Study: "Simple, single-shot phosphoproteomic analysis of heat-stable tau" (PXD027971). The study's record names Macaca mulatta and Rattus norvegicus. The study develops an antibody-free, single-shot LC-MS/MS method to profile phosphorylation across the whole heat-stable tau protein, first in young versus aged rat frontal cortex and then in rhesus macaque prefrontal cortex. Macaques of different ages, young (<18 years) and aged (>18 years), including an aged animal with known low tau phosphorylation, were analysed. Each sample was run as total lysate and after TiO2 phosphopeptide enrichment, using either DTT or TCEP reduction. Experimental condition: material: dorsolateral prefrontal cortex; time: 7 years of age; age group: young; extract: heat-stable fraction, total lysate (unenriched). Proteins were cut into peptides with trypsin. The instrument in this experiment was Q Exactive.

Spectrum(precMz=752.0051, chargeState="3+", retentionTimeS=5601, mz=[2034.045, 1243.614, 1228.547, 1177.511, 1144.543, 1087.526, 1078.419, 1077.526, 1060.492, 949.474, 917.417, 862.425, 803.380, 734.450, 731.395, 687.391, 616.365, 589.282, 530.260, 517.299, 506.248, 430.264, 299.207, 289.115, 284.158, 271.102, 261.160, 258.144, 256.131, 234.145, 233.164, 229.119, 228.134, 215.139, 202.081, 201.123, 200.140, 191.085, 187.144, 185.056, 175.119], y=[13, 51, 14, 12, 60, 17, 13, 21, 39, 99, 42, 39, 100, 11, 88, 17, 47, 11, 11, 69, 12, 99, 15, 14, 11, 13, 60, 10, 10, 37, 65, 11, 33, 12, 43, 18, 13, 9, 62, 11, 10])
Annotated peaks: y(2) +SK at 234.145, y(4) +PV at 430.264, y(5) +S at 517.299, y(6) +V at 616.365, y(7) +D at 731.395, y(8) +M at 862.425, y(9) +S at 949.474, y(10) +Q at 1077.526, b(2) +SN at 202.081, b(3) +S at 289.115, b(10) at 1078.419, y(10)-NH3 at 1060.492, y(10)-H2O 2+ at 530.260, b(2)-NH3 at 185.056, b(3)-H2O at 271.102, internal VQ-CO at 200.140, internal SL at 201.123, internal VQ at 228.134, internal LD at 229.119
Match: SNSLDDSTEEVQSMDVSPVSK
Certainty: 0.99
Competing matches: nothing close
PTMs: none; Formula: C90H148N24O41S; Theoretical neutral mass: 2252.9955 Da
Looks chimeric with: IFVGGLNPEATEEK [z=2] - b(2) at 261.160, y(4) at 506.248, y(7) at 803.380, y(8) at 917.417, y(10) at 1087.526, y(11) at 1144.543, y(12) at 1243.614